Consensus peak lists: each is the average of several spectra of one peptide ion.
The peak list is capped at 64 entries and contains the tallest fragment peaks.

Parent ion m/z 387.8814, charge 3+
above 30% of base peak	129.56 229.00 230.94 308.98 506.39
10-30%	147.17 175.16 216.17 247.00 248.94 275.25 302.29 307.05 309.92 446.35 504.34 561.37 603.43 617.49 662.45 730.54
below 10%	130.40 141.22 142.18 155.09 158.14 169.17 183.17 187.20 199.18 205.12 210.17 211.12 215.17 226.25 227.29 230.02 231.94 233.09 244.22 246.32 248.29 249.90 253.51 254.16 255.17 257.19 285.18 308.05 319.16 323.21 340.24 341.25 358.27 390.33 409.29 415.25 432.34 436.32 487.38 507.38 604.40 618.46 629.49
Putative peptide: LNGM[Oxidation]LINDKK
Confidence in the match: firm, 99%
Modified residues: oxidation on M4; Formula: C49H88N14O16S; Explained intensity: 17%; Bond coverage: 7 of 9
Fragment assignments: 147.17 y1+, 275.25 y2+, 390.33 y3+, 504.34 y4+, 617.49 y5+, 308.98 y5++, 730.54 y6+, 285.18 b3+, 432.34 b4+, 210.17 b2-H2O+, 211.12 b2-NH3+, 415.25 b4-NH3+, 618.46 y5+ M+1

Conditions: Species: Zea mays. Fragmentation type: HCD. Low-resolution MS/MS; allow 0.5 m/z on fragment masses.